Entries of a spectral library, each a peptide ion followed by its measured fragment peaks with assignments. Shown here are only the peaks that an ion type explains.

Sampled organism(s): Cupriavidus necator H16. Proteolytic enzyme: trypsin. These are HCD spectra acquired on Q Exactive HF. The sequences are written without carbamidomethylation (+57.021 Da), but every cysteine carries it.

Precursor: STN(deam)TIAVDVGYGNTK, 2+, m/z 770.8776
129.102 15 y1-H2O
136.076 8 imm Y
147.113 11 y1
157.134 9 int. IA-CO
161.092 17 a2
171.077 23 b2-H2O
185.129 12 int. IA
189.087 54 b2
217.082 15 int. TN(deam)
362.204 8 y3
387.151 25 b4-H2O
401.203 9 int. N(deam)TIA
405.161 12 b4
419.225 21 y4
500.236 11 b5-H2O
582.287 12 y5
639.310 44 y6
738.379 33 y7
853.405 73 y8
952.474 57 y9
1023.511 100 y10
1136.597 46 y11
1352.668 16 y13
Confidence: high